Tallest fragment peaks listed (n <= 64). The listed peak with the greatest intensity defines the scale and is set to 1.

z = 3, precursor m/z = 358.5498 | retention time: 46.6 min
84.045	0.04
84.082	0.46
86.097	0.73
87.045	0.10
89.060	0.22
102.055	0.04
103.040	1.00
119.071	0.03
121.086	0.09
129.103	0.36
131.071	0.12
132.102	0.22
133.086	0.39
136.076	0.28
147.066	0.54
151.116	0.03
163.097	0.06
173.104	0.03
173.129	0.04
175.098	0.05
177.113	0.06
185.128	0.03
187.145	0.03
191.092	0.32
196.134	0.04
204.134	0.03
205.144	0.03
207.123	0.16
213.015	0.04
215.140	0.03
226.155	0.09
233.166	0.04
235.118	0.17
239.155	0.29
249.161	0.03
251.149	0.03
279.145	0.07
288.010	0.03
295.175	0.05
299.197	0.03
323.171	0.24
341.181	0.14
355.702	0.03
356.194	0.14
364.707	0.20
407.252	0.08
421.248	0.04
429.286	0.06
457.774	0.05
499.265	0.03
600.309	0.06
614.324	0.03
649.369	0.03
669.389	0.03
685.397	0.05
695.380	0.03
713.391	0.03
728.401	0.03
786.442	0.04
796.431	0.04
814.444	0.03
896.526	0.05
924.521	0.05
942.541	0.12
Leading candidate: KTVNERITL - 90%
PTMs: none; Monoisotopic mass: 1072.6241 Da; Error: +3.3 ppm; From protein: Ubiquitin carboxyl-terminal hydrolase 47 (USP47, Q96K76); Protein's organism: Homo sapiens; Neutral mass: 1072.628 Da
Peak annotations: 84.045 = imm(E-H2O), 84.082 = imm(K-NH3), 86.097 = imm(L/I), 102.055 = imm(E), 132.102 = y1, 215.140 = y2-H2O, 355.702 = b6-H2O(2+), 356.194 = b6-NH3(2+), 364.707 = b6(2+), 421.248 = b7(2+), 728.401 = b6, 924.521 = b8-H2O, 942.541 = b8

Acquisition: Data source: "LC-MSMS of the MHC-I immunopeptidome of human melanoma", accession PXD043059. The specimen is from Homo sapiens. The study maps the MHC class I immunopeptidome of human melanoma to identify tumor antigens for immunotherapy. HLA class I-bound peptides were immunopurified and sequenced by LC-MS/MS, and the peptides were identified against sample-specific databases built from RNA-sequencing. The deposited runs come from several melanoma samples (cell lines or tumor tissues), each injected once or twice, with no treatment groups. Sample details: extract: MHC class I immunoprecipitated peptides. Data were acquired on peptides that had not been treated with a protease. Instrument of acquisition: orbitrap.